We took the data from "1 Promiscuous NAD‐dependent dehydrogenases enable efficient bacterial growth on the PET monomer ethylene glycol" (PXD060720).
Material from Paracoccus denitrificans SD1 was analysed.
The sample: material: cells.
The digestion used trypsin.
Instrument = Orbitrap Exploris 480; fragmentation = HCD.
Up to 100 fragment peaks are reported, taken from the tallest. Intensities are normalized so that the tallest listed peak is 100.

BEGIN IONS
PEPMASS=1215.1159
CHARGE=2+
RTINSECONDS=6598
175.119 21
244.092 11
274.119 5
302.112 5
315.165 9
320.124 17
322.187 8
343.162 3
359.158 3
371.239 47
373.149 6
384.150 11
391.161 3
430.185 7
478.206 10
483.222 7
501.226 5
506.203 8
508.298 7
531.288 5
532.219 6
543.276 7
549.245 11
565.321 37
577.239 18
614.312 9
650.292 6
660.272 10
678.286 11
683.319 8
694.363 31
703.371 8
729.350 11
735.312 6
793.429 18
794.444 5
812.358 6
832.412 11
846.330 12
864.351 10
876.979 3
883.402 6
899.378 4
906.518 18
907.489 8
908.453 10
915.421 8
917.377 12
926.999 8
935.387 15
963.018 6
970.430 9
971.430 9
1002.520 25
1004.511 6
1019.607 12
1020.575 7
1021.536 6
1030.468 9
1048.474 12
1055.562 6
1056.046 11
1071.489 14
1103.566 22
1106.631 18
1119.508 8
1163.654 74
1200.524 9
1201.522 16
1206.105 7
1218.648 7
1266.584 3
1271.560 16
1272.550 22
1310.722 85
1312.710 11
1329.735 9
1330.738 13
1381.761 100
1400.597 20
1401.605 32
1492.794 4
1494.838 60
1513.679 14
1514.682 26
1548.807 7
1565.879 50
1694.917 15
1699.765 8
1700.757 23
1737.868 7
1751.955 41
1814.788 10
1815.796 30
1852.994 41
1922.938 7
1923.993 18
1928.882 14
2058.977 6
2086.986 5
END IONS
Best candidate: GFDWATGEALAFGSLLVEGHPVR
Confidence: firm
PTMs: none; Elemental formula: C112H165N29O32; Monoisotopic mass: 2428.2175 Da; Explained intensity: 59%; Bonds covered: 19 of 22; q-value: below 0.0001; Taxon: Paracoccus denitrificans; Precursor neutral mass: 2428.217 Da; Stretches of unproven order: G1-D3, P21-V22
Peak labels: 175.119 [y1], 302.112 [b3-H2O], 320.124 [b3], 359.158 [int ATGE], 371.239 [y3], 373.149 [int DWA], 478.206 [a4], 506.203 [b4], 508.298 [y4], 549.245 [a5], 565.321 [y5], 577.239 [b5], 650.292 [a6], 660.272 [b6-H2O], 678.286 [b6], 694.363 [y6], 735.312 [b7], 793.429 [y7], 846.330 [b8-H2O], 864.351 [b8], 906.518 [y8], 917.377 [b9-H2O], 926.999 [y18++], 935.387 [b9], 1019.607 [y9], 1030.468 [b10-H2O], 1048.474 [b10], 1055.562 [y20++], 1106.631 [y10], 1119.508 [b11], 1163.654 [y11], 1206.105 [p-H2O++], 1266.584 [b12], 1310.722 [y12], 1381.761 [y13], 1494.838 [y14], 1565.879 [y15], 1694.917 [y16], 1751.955 [y17], 1852.994 [y18], 2058.977 [b20]